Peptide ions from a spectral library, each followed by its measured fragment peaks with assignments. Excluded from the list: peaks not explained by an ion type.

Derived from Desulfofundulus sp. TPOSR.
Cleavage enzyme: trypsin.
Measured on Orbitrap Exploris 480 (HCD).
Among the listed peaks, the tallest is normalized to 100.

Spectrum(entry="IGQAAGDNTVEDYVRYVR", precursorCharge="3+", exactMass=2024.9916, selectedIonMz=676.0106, mz=np.array([101.071,102.056,143.119,171.114,175.120,257.127,299.173,428.250,550.283,599.818,613.305,707.364,764.879,793.390,828.907,855.481,864.429,864.929,919.937,956.968]), int=np.array([30.3,25.2,10.0,12.2,15.1,13.5,27.6,17.3,9.5,10.4,24.0,46.0,10.8,82.8,100.0,9.2,80.3,93.3,9.7,66.2]), ion=["immonium Q","immonium E","a2","b2","y1","int GQA","b3","y6++","y8++","y9++","b7","y11++","y12++","y13++","y14++","y6","y15++","y15++ iso1","y16-NH3++","y17++"])
Certainty: near certain

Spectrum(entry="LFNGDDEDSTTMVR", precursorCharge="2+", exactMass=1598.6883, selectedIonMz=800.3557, mz=np.array([102.056,120.081,172.074,175.120,233.166,261.161,262.121,274.192,405.233,506.281,607.332,694.362,809.389,938.446,1053.459,1168.495,1225.504,1339.554,1486.646]), int=np.array([11.6,72.5,14.2,38.8,85.7,42.8,16.7,20.8,16.5,17.0,19.5,51.3,52.6,31.4,50.5,26.4,74.7,100.0,10.0]), ion=["immonium E","immonium F","int NG","y1","a2","b2","int FN","y2","y3","y4","y5","y6","y7","y8","y9","y10","y11","y12","y13"])
Certainty: near certain

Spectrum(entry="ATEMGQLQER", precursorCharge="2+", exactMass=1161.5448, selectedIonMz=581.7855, mz=np.array([102.055,104.053,145.098,155.082,173.093,175.120,186.088,203.103,213.086,231.099,284.125,302.136,304.163,317.129,357.183,415.195,431.219,432.222,545.306,673.367,713.359,730.388,844.405,861.429,972.461,973.449,990.473]), int=np.array([16.9,5.5,19.5,25.4,20.0,13.7,5.4,5.0,3.4,9.9,32.9,15.7,9.1,5.4,3.2,2.7,3.3,18.8,25.7,13.7,8.1,100.0,3.0,68.4,7.6,3.8,44.0]), ion=["immonium E","immonium M","a2","b2-H2O","b2","y1","int GQ","int TE-CO","int TE-H2O","int TE","b3-H2O","b3","y2","int MGQ","y6-NH3++","y3-NH3","y7++","y3","y4","y5","y6-NH3","y6","y7-NH3","y7","y8-H2O","y8-NH3","y8"])
Certainty: near certain